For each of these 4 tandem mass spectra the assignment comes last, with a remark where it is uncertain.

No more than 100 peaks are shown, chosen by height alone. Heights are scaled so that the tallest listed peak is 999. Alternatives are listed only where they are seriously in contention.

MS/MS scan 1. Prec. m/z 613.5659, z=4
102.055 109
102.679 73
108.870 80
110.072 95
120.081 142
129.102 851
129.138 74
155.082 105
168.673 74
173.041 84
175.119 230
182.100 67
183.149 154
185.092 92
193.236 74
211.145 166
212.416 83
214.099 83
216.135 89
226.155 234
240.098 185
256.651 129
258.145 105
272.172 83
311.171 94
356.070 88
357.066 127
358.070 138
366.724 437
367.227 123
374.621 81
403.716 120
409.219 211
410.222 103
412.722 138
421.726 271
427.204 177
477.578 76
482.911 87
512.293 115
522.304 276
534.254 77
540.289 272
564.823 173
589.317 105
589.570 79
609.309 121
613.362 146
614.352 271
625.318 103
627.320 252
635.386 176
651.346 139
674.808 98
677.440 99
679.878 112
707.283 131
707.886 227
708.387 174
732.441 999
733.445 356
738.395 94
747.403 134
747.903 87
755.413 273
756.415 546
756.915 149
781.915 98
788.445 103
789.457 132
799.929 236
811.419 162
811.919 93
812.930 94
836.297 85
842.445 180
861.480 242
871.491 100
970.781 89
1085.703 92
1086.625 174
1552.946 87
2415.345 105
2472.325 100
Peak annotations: 175.12 (y1 +R), 409.22 (y3 +FS), 522.30 (y4 +L), 635.39 (y5 +L), 732.44 (y6 +P), 366.72 (y6²⁺), 861.48 (y7 +E), 1086.63 (y9 +PK), 707.89 (y13²⁺), 756.42 (y14²⁺ +P), 799.93 (y15²⁺ +S), 427.20 (b7²⁺), 747.40 (y14-H2O²⁺), 540.29 (b5-H3PO4), 627.32 (b6-H3PO4), 707.28 (b6-H2O), 755.41 (b7-H3PO4), 842.45 (b8-H3PO4), 421.73 (b8-H3PO4²⁺), 811.42 (b16-H3PO4²⁺), 609.31 (precursor-NH3⁴⁺), 155.08 (PG internal), 183.15 (PL-CO internal), 185.09 (SP internal), 211.15 (PL internal), 216.14 (SK internal), 226.16 (PK internal), 258.15 (KE internal), 102.06 (immonium E), 120.08 (immonium F), 367.23 (y6²⁺ isotope), 410.22 (y3 isotope), 708.39 (y13²⁺ isotope), 733.45 (y6 isotope), 747.90 (y14-H2O²⁺ isotope), 756.92 (y14²⁺ isotope), 811.92 (b16-H3PO4²⁺ isotope)
Assignment: RSNS[Phospho]ISKSPGPSSPKEPLLFSR (0.55); RS[Phospho]NSISKSPGPSSPKEPLLFSR (0.40)
Source protein: LIM domain kinase 2 (LIMK2, P53671)
Observed mass: 2450.234 Da

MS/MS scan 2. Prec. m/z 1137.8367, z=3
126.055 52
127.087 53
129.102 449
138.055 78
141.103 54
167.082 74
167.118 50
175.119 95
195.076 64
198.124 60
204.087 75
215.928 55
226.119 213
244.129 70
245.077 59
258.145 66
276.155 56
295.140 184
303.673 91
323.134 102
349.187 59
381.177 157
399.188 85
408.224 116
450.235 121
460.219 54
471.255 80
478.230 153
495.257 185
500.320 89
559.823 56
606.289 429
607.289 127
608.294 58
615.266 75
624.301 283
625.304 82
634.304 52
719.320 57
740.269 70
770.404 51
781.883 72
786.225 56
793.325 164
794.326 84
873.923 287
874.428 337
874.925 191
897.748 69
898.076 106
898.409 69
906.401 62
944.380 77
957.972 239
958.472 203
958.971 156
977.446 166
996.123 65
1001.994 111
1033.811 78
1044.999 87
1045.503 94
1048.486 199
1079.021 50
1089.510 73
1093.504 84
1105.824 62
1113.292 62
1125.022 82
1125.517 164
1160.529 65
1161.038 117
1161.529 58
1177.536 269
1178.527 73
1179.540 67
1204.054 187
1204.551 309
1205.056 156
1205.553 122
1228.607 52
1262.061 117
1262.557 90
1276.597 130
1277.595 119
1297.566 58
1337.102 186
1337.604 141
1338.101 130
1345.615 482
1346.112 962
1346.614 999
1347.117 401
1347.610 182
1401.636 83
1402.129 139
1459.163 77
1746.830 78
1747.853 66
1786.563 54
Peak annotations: 175.12 (y1 +R), 793.33 (y6), 906.40 (y7 +L), 977.45 (y8 +A), 1048.49 (y9 +A), 1177.54 (y10 +E), 1276.60 (y11 +V), 781.88 (y14²⁺ +TGK), 1746.83 (y16 +PS), 873.92 (y16²⁺), 957.97 (y18²⁺ +PA), 1045.00 (y20²⁺ +SS), 1125.02 (y21²⁺ +C[Carbamidomethyl]), 1160.53 (y22²⁺ +A), 1204.05 (y23²⁺ +S), 1345.62 (y26²⁺ +PAD), 1337.10 (y26-NH3²⁺), 399.19 (b4-H3PO4), 624.30 (b6-H3PO4), 1204.55 (b25-H3PO4²⁺), 471.26 (PSTGK internal), 625.30 (b6-H3PO4 isotope), 794.33 (y6 isotope), 874.43 (y16²⁺ isotope), 874.93 (y16²⁺ 2nd isotope), 958.47 (y18²⁺ isotope), 958.97 (y18²⁺ 2nd isotope), 1045.50 (y20²⁺ isotope), 1125.52 (y21²⁺ isotope), 1161.04 (y22²⁺ isotope), 1161.53 (y22²⁺ 2nd isotope), 1178.53 (y10 isotope), 1179.54 (y10 2nd isotope), 1205.06 (b25-H3PO4²⁺ isotope), 1205.55 (b25-H3PO4²⁺ 2nd isotope), 1277.60 (y11 isotope), 1337.60 (y26-NH3²⁺ isotope), 1338.10 (y26-NH3²⁺ 2nd isotope), 1346.11 (y26²⁺ isotope), 1346.61 (y26²⁺ 2nd isotope), 1347.12 (y26²⁺ 3rd isotope), 1747.85 (y16 isotope)
Assignment: ESIS[Phospho]PQPADSAC[Carbamidomethyl]SSPAPSTGKVEAALNENTC[Carbamidomethyl]R (0.80); ES[Phospho]ISPQPADSAC[Carbamidomethyl]SSPAPSTGKVEAALNENTC[Carbamidomethyl]R (0.15)
Source protein: Sentrin-specific protease 6 (SENP6, Q9GZR1)
Observed mass: 3410.488 Da

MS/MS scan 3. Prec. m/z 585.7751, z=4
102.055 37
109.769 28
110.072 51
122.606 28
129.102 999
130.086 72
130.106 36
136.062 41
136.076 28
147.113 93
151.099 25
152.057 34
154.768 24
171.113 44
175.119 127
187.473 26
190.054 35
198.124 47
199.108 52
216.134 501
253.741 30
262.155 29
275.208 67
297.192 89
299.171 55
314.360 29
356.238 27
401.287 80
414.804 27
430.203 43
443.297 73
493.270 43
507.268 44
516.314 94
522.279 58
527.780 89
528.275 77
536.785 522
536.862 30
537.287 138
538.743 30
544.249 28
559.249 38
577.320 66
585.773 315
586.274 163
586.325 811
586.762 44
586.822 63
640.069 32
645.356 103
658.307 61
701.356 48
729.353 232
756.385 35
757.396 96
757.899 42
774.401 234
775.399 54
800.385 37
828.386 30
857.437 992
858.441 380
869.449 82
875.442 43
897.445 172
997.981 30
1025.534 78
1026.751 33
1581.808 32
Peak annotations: none made
Assignment: unidentified
Observed mass: 2339.071 Da

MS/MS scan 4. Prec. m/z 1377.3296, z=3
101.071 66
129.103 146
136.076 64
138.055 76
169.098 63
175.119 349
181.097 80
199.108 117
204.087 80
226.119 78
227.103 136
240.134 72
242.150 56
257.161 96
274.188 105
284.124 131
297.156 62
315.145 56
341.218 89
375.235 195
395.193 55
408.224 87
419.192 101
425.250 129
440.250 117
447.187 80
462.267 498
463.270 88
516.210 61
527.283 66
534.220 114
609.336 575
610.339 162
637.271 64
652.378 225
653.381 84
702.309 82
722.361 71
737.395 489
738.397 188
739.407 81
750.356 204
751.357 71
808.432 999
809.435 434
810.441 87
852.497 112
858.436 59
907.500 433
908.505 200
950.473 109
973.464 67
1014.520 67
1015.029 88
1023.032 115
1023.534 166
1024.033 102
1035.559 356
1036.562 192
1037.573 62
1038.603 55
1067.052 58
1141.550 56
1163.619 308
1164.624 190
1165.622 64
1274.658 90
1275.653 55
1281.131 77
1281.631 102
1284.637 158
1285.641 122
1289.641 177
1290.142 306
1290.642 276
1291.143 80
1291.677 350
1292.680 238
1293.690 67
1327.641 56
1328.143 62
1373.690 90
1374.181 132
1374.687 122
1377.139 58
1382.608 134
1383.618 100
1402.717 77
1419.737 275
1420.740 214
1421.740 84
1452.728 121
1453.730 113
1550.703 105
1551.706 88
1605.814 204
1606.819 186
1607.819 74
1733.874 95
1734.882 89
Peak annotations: none made
Assignment: unidentified
Observed mass: 4128.967 Da

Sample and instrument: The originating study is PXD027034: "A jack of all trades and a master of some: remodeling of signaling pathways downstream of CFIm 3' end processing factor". Taxonomy: Homo sapiens. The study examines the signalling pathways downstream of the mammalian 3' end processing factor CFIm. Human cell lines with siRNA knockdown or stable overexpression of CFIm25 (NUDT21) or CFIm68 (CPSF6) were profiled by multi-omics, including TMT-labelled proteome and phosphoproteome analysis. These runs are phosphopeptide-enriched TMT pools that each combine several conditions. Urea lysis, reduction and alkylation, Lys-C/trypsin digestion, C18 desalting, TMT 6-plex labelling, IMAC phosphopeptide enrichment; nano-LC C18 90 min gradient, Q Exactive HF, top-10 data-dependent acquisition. Measurements were performed with Q Exactive HF as the instrument.